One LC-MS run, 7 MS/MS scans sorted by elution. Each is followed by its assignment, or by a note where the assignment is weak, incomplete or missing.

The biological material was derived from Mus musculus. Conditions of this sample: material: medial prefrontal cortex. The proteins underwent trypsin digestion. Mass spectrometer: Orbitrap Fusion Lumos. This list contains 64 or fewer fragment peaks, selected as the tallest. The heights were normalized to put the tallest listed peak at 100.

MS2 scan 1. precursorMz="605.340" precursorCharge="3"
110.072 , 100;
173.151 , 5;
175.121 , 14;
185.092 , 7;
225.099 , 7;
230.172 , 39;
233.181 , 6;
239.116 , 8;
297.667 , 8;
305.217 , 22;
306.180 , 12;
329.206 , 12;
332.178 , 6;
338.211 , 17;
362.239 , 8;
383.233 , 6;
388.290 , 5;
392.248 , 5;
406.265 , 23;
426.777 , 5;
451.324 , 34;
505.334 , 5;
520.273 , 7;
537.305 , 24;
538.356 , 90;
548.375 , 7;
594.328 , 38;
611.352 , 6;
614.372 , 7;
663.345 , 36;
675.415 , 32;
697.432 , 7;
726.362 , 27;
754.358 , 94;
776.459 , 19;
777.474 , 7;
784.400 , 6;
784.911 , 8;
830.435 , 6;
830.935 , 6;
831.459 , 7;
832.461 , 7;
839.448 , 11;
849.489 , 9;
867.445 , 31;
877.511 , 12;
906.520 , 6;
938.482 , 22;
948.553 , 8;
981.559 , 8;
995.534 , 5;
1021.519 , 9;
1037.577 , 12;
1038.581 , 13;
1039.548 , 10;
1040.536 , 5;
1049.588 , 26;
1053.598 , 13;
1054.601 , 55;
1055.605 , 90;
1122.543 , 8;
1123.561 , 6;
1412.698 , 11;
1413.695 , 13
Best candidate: (tmtpro)-SLM(ox)AQGAAGPPLPGAR, uncertain
Explained peaks:
110.072 , 100 <?>;
173.151 , 5 <?>;
175.121 , 14 <y(1)>;
185.092 , 7 <?>;
225.099 , 7 <?>;
230.172 , 39 <?>;
233.181 , 6 <?>;
239.116 , 8 <?>;
297.667 , 8 <?>;
305.217 , 22 <whole tag>;
306.180 , 12 <?>;
329.206 , 12 <?>;
332.178 , 6 <?>;
338.211 , 17 <?>;
362.239 , 8 <?>;
383.233 , 6 <?>;
388.290 , 5 <?>;
392.248 , 5 <b(1)>;
406.265 , 23 <?>;
426.777 , 5 <?>;
451.324 , 34 <?>;
505.334 , 5 <b(2)>;
520.273 , 7 <?>;
537.305 , 24 <?>;
538.356 , 90 <?>;
548.375 , 7 <?>;
594.328 , 38 <?>;
611.352 , 6 <?>;
614.372 , 7 <?>;
663.345 , 36 <?>;
675.415 , 32 <?>;
697.432 , 7 <?>;
726.362 , 27 <?>;
754.358 , 94 <?>;
776.459 , 19 <?>;
777.474 , 7 <?>;
784.400 , 6 <?>;
784.911 , 8 <?>;
830.435 , 6 <?>;
830.935 , 6 <?>;
831.459 , 7 <?>;
832.461 , 7 <?>;
839.448 , 11 <?>;
849.489 , 9 <?>;
867.445 , 31 <?>;
877.511 , 12 <?>;
906.520 , 6 <y(10)>;
938.482 , 22 <?>;
948.553 , 8 <?>;
981.559 , 8 <?>;
995.534 , 5 <?>;
1021.519 , 9 <?>;
1037.577 , 12 <?>;
1038.581 , 13 <?>;
1039.548 , 10 <?>;
1040.536 , 5 <?>;
1049.588 , 26 <?>;
1053.598 , 13 <?>;
1054.601 , 55 <?>;
1055.605 , 90 <?>;
1122.543 , 8 <?>;
1123.561 , 6 <?>;
1412.698 , 11 <?>;
1413.695 , 13 <?>

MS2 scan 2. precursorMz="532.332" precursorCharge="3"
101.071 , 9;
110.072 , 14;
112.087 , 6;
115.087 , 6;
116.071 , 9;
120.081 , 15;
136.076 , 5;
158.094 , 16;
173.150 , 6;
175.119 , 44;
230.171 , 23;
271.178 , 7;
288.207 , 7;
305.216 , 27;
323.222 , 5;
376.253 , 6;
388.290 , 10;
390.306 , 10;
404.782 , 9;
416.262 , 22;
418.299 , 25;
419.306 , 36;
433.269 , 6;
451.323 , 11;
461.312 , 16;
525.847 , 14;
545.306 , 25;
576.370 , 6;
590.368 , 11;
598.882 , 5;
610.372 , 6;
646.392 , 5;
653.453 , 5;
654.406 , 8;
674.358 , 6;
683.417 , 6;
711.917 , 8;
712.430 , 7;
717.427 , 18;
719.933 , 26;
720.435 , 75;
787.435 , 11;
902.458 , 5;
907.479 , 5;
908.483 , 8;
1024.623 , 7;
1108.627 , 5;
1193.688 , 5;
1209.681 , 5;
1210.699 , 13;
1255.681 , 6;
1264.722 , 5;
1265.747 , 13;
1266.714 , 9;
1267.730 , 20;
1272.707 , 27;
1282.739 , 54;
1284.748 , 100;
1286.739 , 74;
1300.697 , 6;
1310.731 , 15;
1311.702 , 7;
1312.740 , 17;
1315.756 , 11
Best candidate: (tmtpro)-AK(tmtpro)LEEQLR, secure
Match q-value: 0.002
Organism: Mus musculus
Explained peaks:
101.071 , 9 <imm(Q)>;
110.072 , 14 <?>;
112.087 , 6 <imm(R-NH3)>;
115.087 , 6 <?>;
116.071 , 9 <?>;
120.081 , 15 <?>;
136.076 , 5 <?>;
158.094 , 16 <y(1)-NH3>;
173.150 , 6 <?>;
175.119 , 44 <y(1)>;
230.171 , 23 <?>;
271.178 , 7 <y(2)-NH3>;
288.207 , 7 <y(2)>;
305.216 , 27 <whole tag>;
323.222 , 5 <?>;
376.253 , 6 <b(1)>;
388.290 , 10 <?>;
390.306 , 10 <?>;
404.782 , 9 <b(2)++>;
416.262 , 22 <y(3)>;
418.299 , 25 <?>;
419.306 , 36 <?>;
433.269 , 6 <?>;
451.323 , 11 <?>;
461.312 , 16 <?>;
525.847 , 14 <b(4)++>;
545.306 , 25 <y(4)>;
576.370 , 6 <?>;
590.368 , 11 <b(5)++>;
598.882 , 5 <?>;
610.372 , 6 <y(7)++>;
646.392 , 5 <?>;
653.453 , 5 <?>;
654.406 , 8 <b(6)++>;
674.358 , 6 <y(5)>;
683.417 , 6 <?>;
711.917 , 8 <?>;
712.430 , 7 <?>;
717.427 , 18 <?>;
719.933 , 26 <?>;
720.435 , 75 <?>;
787.435 , 11 <y(6)>;
902.458 , 5 <?>;
907.479 , 5 <?>;
908.483 , 8 <?>;
1024.623 , 7 <?>;
1108.627 , 5 <?>;
1193.688 , 5 <?>;
1209.681 , 5 <?>;
1210.699 , 13 <?>;
1255.681 , 6 <?>;
1264.722 , 5 <?>;
1265.747 , 13 <?>;
1266.714 , 9 <?>;
1267.730 , 20 <?>;
1272.707 , 27 <?>;
1282.739 , 54 <?>;
1284.748 , 100 <?>;
1286.739 , 74 <?>;
1300.697 , 6 <?>;
1310.731 , 15 <?>;
1311.702 , 7 <?>;
1312.740 , 17 <?>;
1315.756 , 11 <?>

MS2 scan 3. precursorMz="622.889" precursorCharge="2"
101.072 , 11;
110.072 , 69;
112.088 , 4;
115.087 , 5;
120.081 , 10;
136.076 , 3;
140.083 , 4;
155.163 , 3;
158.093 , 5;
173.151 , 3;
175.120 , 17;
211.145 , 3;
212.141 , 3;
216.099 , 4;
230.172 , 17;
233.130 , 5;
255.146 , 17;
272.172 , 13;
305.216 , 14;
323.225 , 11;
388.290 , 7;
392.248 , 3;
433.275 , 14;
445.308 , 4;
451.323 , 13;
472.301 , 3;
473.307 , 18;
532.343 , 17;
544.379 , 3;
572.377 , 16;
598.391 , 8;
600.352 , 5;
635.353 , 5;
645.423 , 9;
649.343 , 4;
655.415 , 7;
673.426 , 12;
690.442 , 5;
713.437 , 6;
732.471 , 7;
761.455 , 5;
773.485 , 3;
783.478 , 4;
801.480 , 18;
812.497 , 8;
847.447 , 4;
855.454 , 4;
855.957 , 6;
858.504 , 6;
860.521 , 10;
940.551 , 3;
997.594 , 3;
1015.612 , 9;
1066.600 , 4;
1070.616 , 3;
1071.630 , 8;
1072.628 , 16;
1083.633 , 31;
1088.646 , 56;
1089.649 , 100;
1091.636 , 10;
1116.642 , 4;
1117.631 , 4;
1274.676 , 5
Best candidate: (tmtpro)-QVISQLPR, secure
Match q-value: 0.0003
Organism: Mus musculus
Explained peaks:
101.072 , 11 <imm(Q)>;
110.072 , 69 <?>;
112.088 , 4 <imm(R-NH3)>;
115.087 , 5 <?>;
120.081 , 10 <?>;
136.076 , 3 <?>;
140.083 , 4 <?>;
155.163 , 3 <?>;
158.093 , 5 <y(1)-NH3>;
173.151 , 3 <?>;
175.120 , 17 <y(1)>;
211.145 , 3 <?>;
212.141 , 3 <?>;
216.099 , 4 <?>;
230.172 , 17 <?>;
233.130 , 5 <?>;
255.146 , 17 <y(2)-NH3>;
272.172 , 13 <y(2)>;
305.216 , 14 <whole tag>;
323.225 , 11 <?>;
388.290 , 7 <?>;
392.248 , 3 <?>;
433.275 , 14 <b(1)>;
445.308 , 4 <?>;
451.323 , 13 <?>;
472.301 , 3 <?>;
473.307 , 18 <?>;
532.343 , 17 <b(2)>;
544.379 , 3 <?>;
572.377 , 16 <?>;
598.391 , 8 <?>;
600.352 , 5 <y(5)>;
635.353 , 5 <?>;
645.423 , 9 <b(3)>;
649.343 , 4 <?>;
655.415 , 7 <?>;
673.426 , 12 <?>;
690.442 , 5 <?>;
713.437 , 6 <y(6)>;
732.471 , 7 <b(4)>;
761.455 , 5 <?>;
773.485 , 3 <?>;
783.478 , 4 <?>;
801.480 , 18 <?>;
812.497 , 8 <y(7)>;
847.447 , 4 <?>;
855.454 , 4 <?>;
855.957 , 6 <?>;
858.504 , 6 <?>;
860.521 , 10 <b(5)>;
940.551 , 3 <?>;
997.594 , 3 <?>;
1015.612 , 9 <?>;
1066.600 , 4 <?>;
1070.616 , 3 <?>;
1071.630 , 8 <?>;
1072.628 , 16 <?>;
1083.633 , 31 <?>;
1088.646 , 56 <?>;
1089.649 , 100 <?>;
1091.636 , 10 <?>;
1116.642 , 4 <?>;
1117.631 , 4 <?>;
1274.676 , 5 <?>

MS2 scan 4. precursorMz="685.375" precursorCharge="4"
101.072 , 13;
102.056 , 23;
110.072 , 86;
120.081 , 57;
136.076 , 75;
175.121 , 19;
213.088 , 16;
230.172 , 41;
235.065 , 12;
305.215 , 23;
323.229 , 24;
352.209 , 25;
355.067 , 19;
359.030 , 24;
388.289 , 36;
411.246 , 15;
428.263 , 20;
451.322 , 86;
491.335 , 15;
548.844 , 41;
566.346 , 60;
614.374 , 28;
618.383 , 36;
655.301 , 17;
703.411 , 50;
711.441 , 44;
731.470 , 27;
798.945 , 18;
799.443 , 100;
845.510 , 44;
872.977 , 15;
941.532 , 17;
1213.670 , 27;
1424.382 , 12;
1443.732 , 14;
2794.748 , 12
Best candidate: (tmtpro)-K(tmtpro)IMDSGELDFYQHDK(tmtpro), probable
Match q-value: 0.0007
Explained peaks:
101.072 , 13 <imm(Q)>;
102.056 , 23 <imm(E)>;
110.072 , 86 <imm(H)>;
120.081 , 57 <imm(F)>;
136.076 , 75 <imm(Y)>;
175.121 , 19 <?>;
213.088 , 16 <?>;
230.172 , 41 <?>;
235.065 , 12 <?>;
305.215 , 23 <whole tag>;
323.229 , 24 <?>;
352.209 , 25 <y(3)++>;
355.067 , 19 <?>;
359.030 , 24 <?>;
388.289 , 36 <?>;
411.246 , 15 <?>;
428.263 , 20 <?>;
451.322 , 86 <y(1)>;
491.335 , 15 <b(3)++>;
548.844 , 41 <b(4)++>;
566.346 , 60 <y(2)>;
614.374 , 28 <?>;
618.383 , 36 <?>;
655.301 , 17 <?>;
703.411 , 50 <y(3)>;
711.441 , 44 <?>;
731.470 , 27 <?>;
798.945 , 18 <?>;
799.443 , 100 <b(9)++>;
845.510 , 44 <?>;
872.977 , 15 <b(10)++>;
941.532 , 17 <?>;
1213.670 , 27 <?>;
1424.382 , 12 <?>;
1443.732 , 14 <?>;
2794.748 , 12 <?>
Likely co-fragmented peptide: (tmtpro)-AIEINPDSAQPYK(tmtpro) [z=3] - b(3) 618.383, y(3) 711.441, b(4) 731.470, b(5) 845.510

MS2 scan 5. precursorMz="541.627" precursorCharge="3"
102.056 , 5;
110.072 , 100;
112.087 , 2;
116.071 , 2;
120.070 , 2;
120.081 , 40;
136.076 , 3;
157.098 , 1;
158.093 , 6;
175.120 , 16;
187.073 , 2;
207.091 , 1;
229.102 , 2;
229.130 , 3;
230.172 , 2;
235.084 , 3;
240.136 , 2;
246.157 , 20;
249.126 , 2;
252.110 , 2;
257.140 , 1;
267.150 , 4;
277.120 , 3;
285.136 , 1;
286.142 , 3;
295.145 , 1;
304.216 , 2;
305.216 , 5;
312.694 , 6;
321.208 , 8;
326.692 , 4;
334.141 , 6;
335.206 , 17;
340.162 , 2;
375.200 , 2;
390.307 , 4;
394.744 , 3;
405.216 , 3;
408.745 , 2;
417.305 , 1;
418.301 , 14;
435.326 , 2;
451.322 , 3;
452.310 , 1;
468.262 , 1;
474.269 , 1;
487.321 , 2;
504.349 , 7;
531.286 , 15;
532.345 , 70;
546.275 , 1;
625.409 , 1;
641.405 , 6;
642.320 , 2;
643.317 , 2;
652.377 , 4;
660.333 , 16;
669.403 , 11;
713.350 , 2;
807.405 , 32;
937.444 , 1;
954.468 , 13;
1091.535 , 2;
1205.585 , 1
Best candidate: (tmtpro)-LNHFFEGVEAR, secure
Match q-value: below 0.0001
Organism: Mus musculus
Explained peaks:
102.056 , 5 <imm(E)>;
110.072 , 100 <imm(H)>;
112.087 , 2 <imm(R-NH3)>;
116.071 , 2 <?>;
120.070 , 2 <?>;
120.081 , 40 <imm(F)>;
136.076 , 3 <?>;
157.098 , 1 <internal GV>;
158.093 , 6 <y(1)-NH3>;
175.120 , 16 <y(1)>;
187.073 , 2 <internal EG>;
207.091 , 1 <?>;
229.102 , 2 <?>;
229.130 , 3 <y(2)-NH3>;
230.172 , 2 <?>;
235.084 , 3 <?>;
240.136 , 2 <?>;
246.157 , 20 <y(2)>;
249.126 , 2 <internal FE-CO>;
252.110 , 2 <internal NH>;
257.140 , 1 <y(5)-H2O++>;
267.150 , 4 <internal FF-CO>;
277.120 , 3 <internal FE>;
285.136 , 1 <internal HF>;
286.142 , 3 <internal EGV>;
295.145 , 1 <internal FF>;
304.216 , 2 <?>;
305.216 , 5 <whole tag>;
312.694 , 6 <?>;
321.208 , 8 <?>;
326.692 , 4 <b(3)-NH3++>;
334.141 , 6 <internal FEG>;
335.206 , 17 <b(3)++>;
340.162 , 2 <?>;
375.200 , 2 <y(3)>;
390.307 , 4 <a(1)>;
394.744 , 3 <?>;
405.216 , 3 <?>;
408.745 , 2 <b(4)++>;
417.305 , 1 <?>;
418.301 , 14 <b(1)>;
435.326 , 2 <?>;
451.322 , 3 <?>;
452.310 , 1 <?>;
468.262 , 1 <?>;
474.269 , 1 <y(4)>;
487.321 , 2 <?>;
504.349 , 7 <a(2)>;
531.286 , 15 <y(5)>;
532.345 , 70 <b(2)>;
546.275 , 1 <y(9)++>;
625.409 , 1 <?>;
641.405 , 6 <a(3)>;
642.320 , 2 <y(6)-H2O>;
643.317 , 2 <y(6)-NH3>;
652.377 , 4 <b(3)-NH3>;
660.333 , 16 <y(6)>;
669.403 , 11 <b(3)>;
713.350 , 2 <?>;
807.405 , 32 <y(7)>;
937.444 , 1 <y(8)-NH3>;
954.468 , 13 <y(8)>;
1091.535 , 2 <y(9)>;
1205.585 , 1 <y(10)>

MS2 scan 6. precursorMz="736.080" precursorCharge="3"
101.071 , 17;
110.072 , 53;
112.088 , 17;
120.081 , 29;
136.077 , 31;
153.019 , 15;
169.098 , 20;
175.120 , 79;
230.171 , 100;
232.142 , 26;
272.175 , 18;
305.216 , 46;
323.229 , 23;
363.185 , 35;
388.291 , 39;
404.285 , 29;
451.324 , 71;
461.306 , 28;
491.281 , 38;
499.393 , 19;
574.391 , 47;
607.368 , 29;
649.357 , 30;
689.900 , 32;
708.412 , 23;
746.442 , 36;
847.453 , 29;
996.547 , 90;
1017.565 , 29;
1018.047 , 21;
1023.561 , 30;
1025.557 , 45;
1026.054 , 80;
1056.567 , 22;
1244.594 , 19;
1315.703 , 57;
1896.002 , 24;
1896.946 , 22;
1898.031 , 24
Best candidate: (tmtpro)-GEASEK(tmtpro)PAIVFMYR, probable
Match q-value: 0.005
Organism: Mus musculus
Explained peaks:
101.071 , 17 <?>;
110.072 , 53 <?>;
112.088 , 17 <imm(R-NH3)>;
120.081 , 29 <imm(F)>;
136.077 , 31 <imm(Y)>;
153.019 , 15 <?>;
169.098 , 20 <?>;
175.120 , 79 <y(1)>;
230.171 , 100 <?>;
232.142 , 26 <?>;
272.175 , 18 <?>;
305.216 , 46 <whole tag>;
323.229 , 23 <?>;
363.185 , 35 <?>;
388.291 , 39 <?>;
404.285 , 29 <?>;
451.324 , 71 <?>;
461.306 , 28 <?>;
491.281 , 38 <b(2)>;
499.393 , 19 <?>;
574.391 , 47 <?>;
607.368 , 29 <?>;
649.357 , 30 <b(4)>;
689.900 , 32 <b(8)++>;
708.412 , 23 <?>;
746.442 , 36 <b(9)++>;
847.453 , 29 <?>;
996.547 , 90 <y(8)>;
1017.565 , 29 <?>;
1018.047 , 21 <?>;
1023.561 , 30 <?>;
1025.557 , 45 <?>;
1026.054 , 80 <?>;
1056.567 , 22 <?>;
1244.594 , 19 <?>;
1315.703 , 57 <?>;
1896.002 , 24 <?>;
1896.946 , 22 <?>;
1898.031 , 24 <?>

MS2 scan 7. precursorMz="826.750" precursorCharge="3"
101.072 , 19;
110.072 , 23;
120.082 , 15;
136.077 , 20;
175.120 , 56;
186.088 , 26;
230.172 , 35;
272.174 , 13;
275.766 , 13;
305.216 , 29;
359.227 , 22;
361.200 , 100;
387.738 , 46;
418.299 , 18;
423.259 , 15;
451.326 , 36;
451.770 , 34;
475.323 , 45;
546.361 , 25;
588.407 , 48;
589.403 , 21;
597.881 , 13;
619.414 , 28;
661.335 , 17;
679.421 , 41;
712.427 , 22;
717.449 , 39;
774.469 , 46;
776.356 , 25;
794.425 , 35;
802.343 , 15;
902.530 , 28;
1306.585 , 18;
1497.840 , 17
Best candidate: (tmtpro)-GILEGAGAGAAGGSDAEATAADWR, probable
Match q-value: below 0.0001
Organism: Mus musculus
Explained peaks:
101.072 , 19 <?>;
110.072 , 23 <?>;
120.082 , 15 <?>;
136.077 , 20 <?>;
175.120 , 56 <y(1)>;
186.088 , 26 <internal GAG>;
230.172 , 35 <?>;
272.174 , 13 <?>;
275.766 , 13 <?>;
305.216 , 29 <whole tag>;
359.227 , 22 <?>;
361.200 , 100 <y(2)>;
387.738 , 46 <?>;
418.299 , 18 <?>;
423.259 , 15 <?>;
451.326 , 36 <?>;
451.770 , 34 <?>;
475.323 , 45 <b(2)>;
546.361 , 25 <?>;
588.407 , 48 <b(3)>;
589.403 , 21 <?>;
597.881 , 13 <?>;
619.414 , 28 <?>;
661.335 , 17 <?>;
679.421 , 41 <?>;
712.427 , 22 <?>;
717.449 , 39 <b(4)>;
774.469 , 46 <b(5)>;
776.356 , 25 <?>;
794.425 , 35 <?>;
802.343 , 15 <?>;
902.530 , 28 <b(7)>;
1306.585 , 18 <y(13)>;
1497.840 , 17 <?>